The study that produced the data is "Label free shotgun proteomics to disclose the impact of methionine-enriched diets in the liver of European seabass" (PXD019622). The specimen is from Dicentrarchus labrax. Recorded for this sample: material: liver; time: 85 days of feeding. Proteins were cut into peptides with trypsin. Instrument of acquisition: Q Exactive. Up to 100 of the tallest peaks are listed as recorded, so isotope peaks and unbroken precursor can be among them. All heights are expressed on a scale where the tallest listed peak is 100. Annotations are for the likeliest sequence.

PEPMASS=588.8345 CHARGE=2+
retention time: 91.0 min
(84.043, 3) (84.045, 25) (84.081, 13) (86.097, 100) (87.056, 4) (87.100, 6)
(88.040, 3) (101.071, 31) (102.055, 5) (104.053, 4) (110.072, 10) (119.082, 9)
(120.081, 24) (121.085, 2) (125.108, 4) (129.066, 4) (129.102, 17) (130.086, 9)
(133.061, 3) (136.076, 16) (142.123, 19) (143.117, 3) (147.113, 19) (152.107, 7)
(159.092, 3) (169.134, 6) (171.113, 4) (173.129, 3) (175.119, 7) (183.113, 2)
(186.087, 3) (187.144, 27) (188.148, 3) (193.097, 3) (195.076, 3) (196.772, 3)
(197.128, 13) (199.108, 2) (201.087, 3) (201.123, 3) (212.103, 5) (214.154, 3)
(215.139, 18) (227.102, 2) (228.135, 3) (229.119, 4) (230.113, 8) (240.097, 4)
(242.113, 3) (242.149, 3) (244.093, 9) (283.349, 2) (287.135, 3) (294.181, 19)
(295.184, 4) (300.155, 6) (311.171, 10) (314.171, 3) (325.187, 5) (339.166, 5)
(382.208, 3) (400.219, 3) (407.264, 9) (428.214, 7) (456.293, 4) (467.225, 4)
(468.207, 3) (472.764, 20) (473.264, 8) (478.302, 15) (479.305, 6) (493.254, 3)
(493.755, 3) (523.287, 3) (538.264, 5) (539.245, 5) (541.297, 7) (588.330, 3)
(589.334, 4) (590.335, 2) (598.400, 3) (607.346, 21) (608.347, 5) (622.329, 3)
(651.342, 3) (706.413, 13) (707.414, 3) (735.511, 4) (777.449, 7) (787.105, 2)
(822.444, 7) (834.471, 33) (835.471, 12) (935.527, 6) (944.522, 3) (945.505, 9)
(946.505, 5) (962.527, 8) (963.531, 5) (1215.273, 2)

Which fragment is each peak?
y1 147.11
y2 294.18
y3 407.26
y4 478.30
y5 607.35
y6 706.41
y7 777.45
y8 834.47
y9 962.53
b2 215.14
b4 400.22
y1-H2O 129.10
y1-NH3 130.09
y9-H2O 944.52
y9-NH3 945.51
y9-H2O++ 472.76
y10-H2O++ 523.29
b2-H2O 197.13
b3-H2O 325.19
b4-H2O 382.21
a2 187.14
int GA 129.07
int AV-CO 143.12
int AV 171.11
int QG 186.09
int EA 201.09
int VE-CO 201.12
int TQ-H2O 212.10
int GAV 228.14
int VE 229.12
int TQ 230.11
int TQG 287.14
int AVE 300.16
int EAL 314.17
imm E-H2O 84.05
imm K-NH3 84.08
imm L/I 86.10
imm Q 101.07
imm E 102.06
imm F 120.08
imm L/I M+1 87.10
imm F M+1 121.09
a2 M+1 188.15
y2 M+1 295.18
y9-H2O++ M+1 473.26
y4 M+1 479.31
y5 M+1 608.35
y6 M+1 707.41
y8 M+1 835.47
y9-NH3 M+1 946.51
y9 M+1 963.53

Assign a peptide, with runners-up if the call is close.
LTQGAVEALFK (99%)

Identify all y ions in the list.
y1, y2, y3, y4, y5, y6, y7, y8 and y9.